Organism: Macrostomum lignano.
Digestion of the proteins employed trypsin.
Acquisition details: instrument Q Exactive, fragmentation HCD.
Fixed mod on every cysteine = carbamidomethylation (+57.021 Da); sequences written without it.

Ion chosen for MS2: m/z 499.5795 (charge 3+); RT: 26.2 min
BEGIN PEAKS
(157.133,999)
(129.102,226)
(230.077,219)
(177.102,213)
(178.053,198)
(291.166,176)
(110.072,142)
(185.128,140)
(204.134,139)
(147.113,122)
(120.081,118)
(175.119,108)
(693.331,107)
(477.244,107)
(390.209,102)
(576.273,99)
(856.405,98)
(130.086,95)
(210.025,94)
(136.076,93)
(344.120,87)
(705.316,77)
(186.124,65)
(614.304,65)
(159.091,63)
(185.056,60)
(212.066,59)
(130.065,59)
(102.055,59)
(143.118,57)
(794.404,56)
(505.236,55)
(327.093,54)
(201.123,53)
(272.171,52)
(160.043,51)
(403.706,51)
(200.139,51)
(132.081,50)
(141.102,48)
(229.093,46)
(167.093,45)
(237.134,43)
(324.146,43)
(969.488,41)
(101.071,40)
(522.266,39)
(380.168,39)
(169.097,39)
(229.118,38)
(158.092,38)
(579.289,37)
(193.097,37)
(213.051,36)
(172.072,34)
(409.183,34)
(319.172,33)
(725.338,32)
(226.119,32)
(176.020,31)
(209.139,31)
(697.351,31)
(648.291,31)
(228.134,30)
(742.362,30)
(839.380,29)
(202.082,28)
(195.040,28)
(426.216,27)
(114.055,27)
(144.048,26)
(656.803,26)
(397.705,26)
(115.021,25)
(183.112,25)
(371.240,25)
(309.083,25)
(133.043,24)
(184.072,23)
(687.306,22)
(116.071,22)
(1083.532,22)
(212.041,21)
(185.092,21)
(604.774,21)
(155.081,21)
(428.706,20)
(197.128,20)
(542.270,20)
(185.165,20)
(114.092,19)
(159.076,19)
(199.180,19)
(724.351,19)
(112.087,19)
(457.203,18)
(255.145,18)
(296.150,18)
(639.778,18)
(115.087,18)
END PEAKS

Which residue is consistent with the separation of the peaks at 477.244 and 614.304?
Observed difference: 137.060. Matching residue: histidine (H). Residue mass: 137.059.

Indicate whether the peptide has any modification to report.
None.

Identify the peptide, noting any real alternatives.
AIDNNLNQHWSGK - 99%

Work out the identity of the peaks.
imm(Q)	101.071
imm(H)	110.072
y1-H2O	129.102
y1-NH3	130.086
y1	147.113
a2	157.133
imm(W)	159.091
b2	185.128
y2-H2O	186.124
y2	204.134
y3	291.166
int DNN	344.120
int NQH	380.168
y7 2+	428.706
int IDNN	457.203
y4	477.244
y9 2+	542.270
y5	614.304
y11-NH3 2+	648.291
y11 2+	656.803
y6-H2O	724.351
y6-NH3	725.338
y6	742.362
y7-NH3	839.380
y7	856.405
y8	969.488
y9	1083.532

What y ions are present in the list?
y1, y2, y3, y4, y5, y6, y7, y8, y9 and y11.

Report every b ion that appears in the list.
b2.

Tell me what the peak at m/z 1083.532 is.
The peak at m/z 1083.532 is y9: the last 9 residues (NLNQHWSGK), charge 1+.

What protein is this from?
Fucolectin tachylectin-4 pentraxin-1 domain-containing protein (BOX15_Mlig003756g1, A0A267EAV6), residues 176 to 188 (other genes whose proteins hold it: 5).